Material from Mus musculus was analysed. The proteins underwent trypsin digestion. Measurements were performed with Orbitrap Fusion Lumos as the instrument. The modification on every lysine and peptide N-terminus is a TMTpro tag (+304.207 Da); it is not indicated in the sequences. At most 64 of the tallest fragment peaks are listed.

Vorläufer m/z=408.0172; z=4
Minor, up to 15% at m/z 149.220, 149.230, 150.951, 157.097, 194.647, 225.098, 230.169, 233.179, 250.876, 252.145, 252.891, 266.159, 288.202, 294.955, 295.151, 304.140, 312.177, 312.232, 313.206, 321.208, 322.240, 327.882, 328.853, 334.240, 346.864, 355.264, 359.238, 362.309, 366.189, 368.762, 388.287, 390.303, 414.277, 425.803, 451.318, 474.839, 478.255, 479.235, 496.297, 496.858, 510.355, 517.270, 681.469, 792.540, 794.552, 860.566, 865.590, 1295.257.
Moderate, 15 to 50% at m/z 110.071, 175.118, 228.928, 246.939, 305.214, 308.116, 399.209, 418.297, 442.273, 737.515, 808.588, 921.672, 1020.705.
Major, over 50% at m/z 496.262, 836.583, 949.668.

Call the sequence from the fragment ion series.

At charge 4+, a precursor m/z of 408.0172 gives a neutral mass of 1628.040 Da.

y series, read from the C-terminus, beginning at water plus a proton (19.018):
y1 175.118: +156.100 = R
y2 312.177: +137.059 = H
y3 399.209: +87.032 = S
y4 496.262: +97.053 = P
Interval from the last y ion to the full peptide (MH+): 1132.78 = a gap, left open

Reading from the N-terminal end, the b series starts at a proton (1.007):
b1 737.515: +736.508 = K(+304.21) with the terminal +304.21
b2 836.583: +99.068 = V
b3 949.668: +113.085 = L/I
b4 1020.705: +71.037 = A

Between the cleavages of b 1020.705 and y 496.262, by the precursor mass: 113.09 = L/I

The assignment is KVLALPSHR, and calculation gives its mass as 1628.038 Da. These steps cannot tell L from I.

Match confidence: firm, 99%
Peak annotations: 110.071 = immonium H | 175.118 = y1 | 225.098 = internal SH | 295.151 = y2-NH3 | 305.214 = tag ion | 312.177 = y2 | 399.209 = y3 | 478.255 = y4-H2O | 479.235 = y4-NH3 | 496.262 = y4 | 737.515 = b1 | 808.588 = a2 | 836.583 = b2 | 921.672 = a3 | 949.668 = b3 | 1020.705 = b4